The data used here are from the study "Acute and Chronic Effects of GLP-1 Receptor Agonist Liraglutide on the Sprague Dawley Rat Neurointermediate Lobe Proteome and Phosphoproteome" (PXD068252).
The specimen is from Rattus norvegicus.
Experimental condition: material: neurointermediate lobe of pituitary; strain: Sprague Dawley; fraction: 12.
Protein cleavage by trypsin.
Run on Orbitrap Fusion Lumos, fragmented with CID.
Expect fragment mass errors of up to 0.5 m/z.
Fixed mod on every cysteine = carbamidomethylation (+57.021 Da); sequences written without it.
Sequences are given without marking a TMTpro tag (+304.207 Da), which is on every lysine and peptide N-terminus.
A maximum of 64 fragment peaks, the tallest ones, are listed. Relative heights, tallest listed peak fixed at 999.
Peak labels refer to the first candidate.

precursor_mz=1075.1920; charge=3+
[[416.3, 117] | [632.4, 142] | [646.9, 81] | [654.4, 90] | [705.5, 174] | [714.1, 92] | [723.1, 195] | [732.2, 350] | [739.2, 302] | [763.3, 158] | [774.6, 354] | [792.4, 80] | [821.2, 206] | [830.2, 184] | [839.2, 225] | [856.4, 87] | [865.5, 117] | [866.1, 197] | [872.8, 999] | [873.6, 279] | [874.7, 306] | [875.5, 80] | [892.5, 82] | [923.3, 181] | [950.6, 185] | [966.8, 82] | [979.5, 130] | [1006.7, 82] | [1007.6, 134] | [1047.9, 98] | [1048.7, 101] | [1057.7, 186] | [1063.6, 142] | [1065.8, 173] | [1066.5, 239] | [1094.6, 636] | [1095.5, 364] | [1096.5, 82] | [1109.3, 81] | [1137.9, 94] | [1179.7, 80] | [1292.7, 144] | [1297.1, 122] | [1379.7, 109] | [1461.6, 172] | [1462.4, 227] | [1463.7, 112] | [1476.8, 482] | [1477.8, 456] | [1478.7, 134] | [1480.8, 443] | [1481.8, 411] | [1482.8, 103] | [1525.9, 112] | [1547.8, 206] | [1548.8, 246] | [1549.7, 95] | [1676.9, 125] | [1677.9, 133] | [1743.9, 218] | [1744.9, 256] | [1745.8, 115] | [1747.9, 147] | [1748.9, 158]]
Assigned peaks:
mz,ion
416.3,y4
632.4,y6
646.9,b11²⁺
705.5,b4
739.2,y14²⁺
763.3,y7
774.6,y15²⁺
792.4,b5
839.2,b15²⁺
865.5,b16-H2O²⁺
872.8,y17²⁺
874.7,b16²⁺
892.5,y8
923.3,b17²⁺ or y18²⁺
950.6,b7
966.8,y19²⁺
979.5,y9
1007.6,b8
1065.8,y21²⁺
1066.5,y10
1094.6,b9
1095.5,b9 M+1
1109.3,y22²⁺
1137.9,y23²⁺
1179.7,y11
1292.7,b11
1379.7,y13 or b12
1461.6,b27²⁺
1476.8,y14
1477.8,y14 M+1
1480.8,b13
1481.8,b13 M+1
1547.8,y15
1548.8,y15 M+1
1676.9,b15
1677.9,b15 M+1
1743.9,y17
1744.9,y17 M+1
1747.9,b16
1748.9,b16 M+1
Interpretation: AEAESGTGSPTSTPVAPEALSSEMSELGAR (near certain)
Mods: only the fixed ones; Chemical formula: C127[13C]7H220N34[15N]2O53S; Calculated monoisotopic mass: 3222.5523 Da; Error: +0.6 ppm; Bond coverage: 17 of 29; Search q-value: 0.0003